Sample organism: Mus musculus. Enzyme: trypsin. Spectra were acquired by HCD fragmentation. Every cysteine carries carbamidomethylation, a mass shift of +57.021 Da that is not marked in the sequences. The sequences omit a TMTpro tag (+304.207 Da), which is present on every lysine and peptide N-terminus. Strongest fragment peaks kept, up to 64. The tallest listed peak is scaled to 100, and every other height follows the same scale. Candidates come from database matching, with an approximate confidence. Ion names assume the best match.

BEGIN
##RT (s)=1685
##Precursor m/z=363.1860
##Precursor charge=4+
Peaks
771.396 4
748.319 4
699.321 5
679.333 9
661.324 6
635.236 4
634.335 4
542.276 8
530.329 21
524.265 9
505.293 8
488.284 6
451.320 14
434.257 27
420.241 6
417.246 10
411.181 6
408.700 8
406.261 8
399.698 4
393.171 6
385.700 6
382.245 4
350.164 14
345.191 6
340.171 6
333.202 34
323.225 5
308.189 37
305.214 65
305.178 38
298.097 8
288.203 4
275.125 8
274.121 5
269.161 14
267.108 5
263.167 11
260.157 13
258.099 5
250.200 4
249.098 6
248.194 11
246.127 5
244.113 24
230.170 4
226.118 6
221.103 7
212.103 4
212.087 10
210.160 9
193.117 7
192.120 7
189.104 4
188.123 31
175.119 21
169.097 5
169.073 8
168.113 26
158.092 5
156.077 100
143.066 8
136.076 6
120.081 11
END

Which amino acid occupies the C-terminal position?
Histidine, H.

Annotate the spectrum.
156.077 (y1 +H), 269.161 (y2 +L), 382.245 (y3 +L), 542.276 (y4 +C), 679.333 (y5 +H), 340.171 (y5++), 408.700 (y6++ +H), 434.257 (b1 +E), 505.293 (b2 +A), 634.335 (b3 +E), 771.396 (b4 +H), 524.265 (y4-H2O), 406.261 (a1), 411.181 (int(HCL)), 305.214 (tag ion)

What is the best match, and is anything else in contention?
EAEHHCLLH
How sure: very high